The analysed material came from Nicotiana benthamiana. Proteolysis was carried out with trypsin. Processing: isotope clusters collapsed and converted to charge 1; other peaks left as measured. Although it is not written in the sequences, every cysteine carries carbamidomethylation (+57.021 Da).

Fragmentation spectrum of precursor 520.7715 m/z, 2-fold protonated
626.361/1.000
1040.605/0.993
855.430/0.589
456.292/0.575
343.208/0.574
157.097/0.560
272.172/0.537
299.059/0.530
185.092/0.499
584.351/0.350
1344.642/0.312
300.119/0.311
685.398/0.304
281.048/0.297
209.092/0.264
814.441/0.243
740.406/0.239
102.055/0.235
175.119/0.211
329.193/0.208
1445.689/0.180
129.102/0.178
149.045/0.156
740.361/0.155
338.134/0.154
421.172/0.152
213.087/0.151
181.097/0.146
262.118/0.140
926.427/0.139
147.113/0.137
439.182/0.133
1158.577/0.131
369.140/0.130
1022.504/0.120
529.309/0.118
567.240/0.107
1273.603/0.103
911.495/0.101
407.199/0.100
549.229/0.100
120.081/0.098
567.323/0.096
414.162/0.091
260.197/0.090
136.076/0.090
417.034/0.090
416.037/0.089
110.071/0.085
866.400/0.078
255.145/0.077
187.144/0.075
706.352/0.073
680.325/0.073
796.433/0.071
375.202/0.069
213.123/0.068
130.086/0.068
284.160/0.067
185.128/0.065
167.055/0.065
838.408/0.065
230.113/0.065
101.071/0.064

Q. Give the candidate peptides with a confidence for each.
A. EPETQLAPR - almost certain

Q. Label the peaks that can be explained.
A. 175.119 y1; 272.172 y2; 343.208 y3; 456.292 y4; 584.351 y5; 685.398 y6; 814.441 y7; 911.495 y8; 255.145 y2-NH3; 567.323 y5-NH3; 796.433 y7-H2O; 209.092 b2-H2O; 338.134 b3-H2O; 439.182 b4-H2O; 567.240 b5-H2O; 680.325 b6-H2O; 102.055 a1; 101.071 imm. Q

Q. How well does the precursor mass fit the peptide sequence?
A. Taking 520.7722 as the calculated m/z, the error equals -1.3 ppm.